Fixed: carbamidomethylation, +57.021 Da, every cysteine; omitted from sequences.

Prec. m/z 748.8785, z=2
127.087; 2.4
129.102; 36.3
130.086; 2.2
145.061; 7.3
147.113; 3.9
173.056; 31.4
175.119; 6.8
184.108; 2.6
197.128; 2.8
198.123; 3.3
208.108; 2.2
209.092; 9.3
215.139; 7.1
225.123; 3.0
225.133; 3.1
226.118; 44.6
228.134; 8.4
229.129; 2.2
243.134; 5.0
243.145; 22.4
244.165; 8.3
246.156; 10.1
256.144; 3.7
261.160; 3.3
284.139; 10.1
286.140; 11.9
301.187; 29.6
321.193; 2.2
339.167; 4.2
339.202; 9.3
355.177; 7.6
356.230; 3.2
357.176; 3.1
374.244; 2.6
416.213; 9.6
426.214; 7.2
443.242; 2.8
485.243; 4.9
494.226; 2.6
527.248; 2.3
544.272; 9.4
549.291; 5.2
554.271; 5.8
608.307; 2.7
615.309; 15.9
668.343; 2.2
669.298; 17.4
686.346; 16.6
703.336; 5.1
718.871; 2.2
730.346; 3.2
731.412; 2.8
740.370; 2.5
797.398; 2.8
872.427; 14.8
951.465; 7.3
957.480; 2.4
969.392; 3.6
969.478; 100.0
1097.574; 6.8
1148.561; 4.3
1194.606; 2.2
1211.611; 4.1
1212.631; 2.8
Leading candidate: [+43.0058]-ELNKPWAAQDGPK (prob. 0.99)
Modifications: carbamylation on the N-terminus
Elemental formula: C66H101N19O21
Monoisotopic mass: 1495.7419 Da
Error: +0.3 ppm
Share of listed intensity explained: 72%
Protein match: Leucine-rich repeat-containing protein 25 (LRRC25, Q8N386)
Position in protein: 200-212
Measured neutral mass: 1495.742 Da
Peak labels:
127.087; 2.4 ?
129.102; 36.3 y1-H2O
130.086; 2.2 y1-NH3
145.061; 7.3 a1
147.113; 3.9 y1
173.056; 31.4 b1
175.119; 6.8 ?
184.108; 2.6 ?
197.128; 2.8 ?
198.123; 3.3 ?
208.108; 2.2 ?
209.092; 9.3 ?
215.139; 7.1 ?
225.123; 3.0 ?
225.133; 3.1 ?
226.118; 44.6 ?
228.134; 8.4 int(LN)
229.129; 2.2 ?
243.134; 5.0 ?
243.145; 22.4 int(NK)
244.165; 8.3 y2
246.156; 10.1 ?
256.144; 3.7 int(PW-CO)
261.160; 3.3 ?
284.139; 10.1 int(PW)
286.140; 11.9 b2
301.187; 29.6 y3
321.193; 2.2 ?
339.167; 4.2 ?
339.202; 9.3 ?
355.177; 7.6 int(PWA)
356.230; 3.2 int(LNK)
357.176; 3.1 ?
374.244; 2.6 ?
416.213; 9.6 y4
426.214; 7.2 int(PWAA)
443.242; 2.8 ?
485.243; 4.9 y9++
494.226; 2.6 ?
527.248; 2.3 y5-NH3
544.272; 9.4 y5
549.291; 5.2 y10++
554.271; 5.8 int(PWAAQ)
608.307; 2.7 b5-NH3
615.309; 15.9 y6
668.343; 2.2 y7-H2O
669.298; 17.4 int(PWAAQD)
686.346; 16.6 y7
703.336; 5.1 ?
718.871; 2.2 ?
730.346; 3.2 ?
731.412; 2.8 ?
740.370; 2.5 parent-NH3++
797.398; 2.8 ?
872.427; 14.8 y8
951.465; 7.3 y9-H2O
957.480; 2.4 ?
969.392; 3.6 ?
969.478; 100.0 y9
1097.574; 6.8 y10
1148.561; 4.3 ?
1194.606; 2.2 ?
1211.611; 4.1 y11
1212.631; 2.8 ?

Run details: Organism(s): Homo sapiens. Sample conditions: clinical group: histologically normal; time: adult; material: monocytes; extract: basic reversed-phase peptide fractionation; method: basic reversed-phase fractionation, LTQ Orbitrap Elite; fraction: 19. Digestion was done with trypsin. Fragmented using HCD.